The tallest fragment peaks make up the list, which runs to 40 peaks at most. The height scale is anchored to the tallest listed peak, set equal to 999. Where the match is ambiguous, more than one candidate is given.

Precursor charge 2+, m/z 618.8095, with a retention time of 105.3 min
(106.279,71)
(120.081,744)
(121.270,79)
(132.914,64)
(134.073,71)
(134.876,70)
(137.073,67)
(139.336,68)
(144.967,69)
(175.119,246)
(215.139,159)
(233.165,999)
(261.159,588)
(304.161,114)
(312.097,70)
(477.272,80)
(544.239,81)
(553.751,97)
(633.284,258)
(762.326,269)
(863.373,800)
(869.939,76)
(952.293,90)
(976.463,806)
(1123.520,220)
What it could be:
* IFLTEAEEER: 99%
Elemental formula: C54H85N13O20 | Monoisotopic mass: 1235.6034 Da | Error: +0.9 ppm | Cleavages seen: 7 of 9 | Protein match: Uncharacterized protein (LOC112287751, A0A2K1JZT3) | Position in protein: 525-534 | Species: Physcomitrium patens | Measured neutral mass: 1235.604 Da | Order not shown by the fragments: A6-E8
Matched peaks:
(106.279,71) "?"
(120.081,744) "imm F"
(121.270,79) "?"
(132.914,64) "?"
(134.073,71) "?"
(134.876,70) "?"
(137.073,67) "?"
(139.336,68) "?"
(144.967,69) "?"
(175.119,246) "y1"
(215.139,159) "int LT"
(233.165,999) "a2"
(261.159,588) "b2"
(304.161,114) "y2"
(312.097,70) "?"
(477.272,80) "?"
(544.239,81) "y4-18"
(553.751,97) "y9-17^2+"
(633.284,258) "y5"
(762.326,269) "y6"
(863.373,800) "y7"
(869.939,76) "?"
(952.293,90) "?"
(976.463,806) "y8"
(1123.520,220) "y9"

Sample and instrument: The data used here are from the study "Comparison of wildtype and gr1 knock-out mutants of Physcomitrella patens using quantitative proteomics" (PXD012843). The specimen is from Physcomitrium patens. Peptides were generated by digestion with trypsin. Note that the data were acquired on Q Exactive with HCD fragmentation.